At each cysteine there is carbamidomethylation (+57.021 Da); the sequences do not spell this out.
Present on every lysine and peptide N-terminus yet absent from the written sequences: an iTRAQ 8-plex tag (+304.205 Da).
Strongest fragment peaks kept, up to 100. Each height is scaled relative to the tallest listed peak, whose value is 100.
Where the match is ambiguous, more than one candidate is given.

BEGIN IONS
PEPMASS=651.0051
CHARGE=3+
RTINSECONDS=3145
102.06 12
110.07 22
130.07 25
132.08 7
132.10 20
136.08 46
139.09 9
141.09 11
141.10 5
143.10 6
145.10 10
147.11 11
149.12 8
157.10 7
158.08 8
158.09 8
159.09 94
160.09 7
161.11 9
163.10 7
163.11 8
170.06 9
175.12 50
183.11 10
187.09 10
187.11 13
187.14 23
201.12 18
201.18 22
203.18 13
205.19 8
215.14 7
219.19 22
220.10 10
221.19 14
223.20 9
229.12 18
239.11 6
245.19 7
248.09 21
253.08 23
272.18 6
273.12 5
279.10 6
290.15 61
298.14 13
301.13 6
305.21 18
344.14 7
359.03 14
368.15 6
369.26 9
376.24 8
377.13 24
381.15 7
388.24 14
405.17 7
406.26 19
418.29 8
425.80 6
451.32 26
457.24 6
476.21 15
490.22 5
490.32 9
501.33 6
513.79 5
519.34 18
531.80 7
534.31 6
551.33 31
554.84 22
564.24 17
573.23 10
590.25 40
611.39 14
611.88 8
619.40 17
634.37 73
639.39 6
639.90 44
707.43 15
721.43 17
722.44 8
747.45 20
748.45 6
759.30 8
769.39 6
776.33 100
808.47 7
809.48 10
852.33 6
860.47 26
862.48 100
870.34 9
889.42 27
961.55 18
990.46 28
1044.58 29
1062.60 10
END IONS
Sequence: TLDLDVTIWNADDR (prob. 99%)
Mods: only the fixed ones
Molecular formula: C78[13C]7H135N22[15N]O29
Calculated monoisotopic mass: 1950.0001 Da
Error: -3.4 ppm
Backbone bonds with an ion: 13 of 13
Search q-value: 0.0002
Neutral mass: 1949.993 Da
Peptide ends: one end was not made by the enzyme
Stretches of unproven order: none
Identified fragments:
- b5, 862.48
- y6, 776.33
- immonium W, 159.09
- b3, 634.37
- y2, 290.15
- y1, 175.12
- y5, 590.25
- b7-H2O, 1044.58
- y8, 990.46
- y7, 889.42
- internal-TI-CO, 187.14
- b4, 747.45
- b1, 406.26
- internal-LD, 229.12
- b2, 519.34
- b6, 961.55
- internal-VT, 201.12
- y4, 476.21
- b7, 1062.60
- internal-VT-H2O, 183.11
- y5-NH3, 573.23
- y6-NH3, 759.30
- y1-NH3, 158.09
- internal-TI, 215.14
- y3, 405.17
- internal-DLD, 344.14
- internal-WN, 301.13
- b2-H2O, 501.33
- y2-NH3, 273.12

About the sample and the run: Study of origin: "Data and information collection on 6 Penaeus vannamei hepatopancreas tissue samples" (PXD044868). The sample comes from Penaeus vannamei. Recorded for this sample: material: hepatopancreas; treatment: white spot syndrome virus infection; time: 12 h post infection. Cleaved with trypsin. Recorded on Q Exactive HF.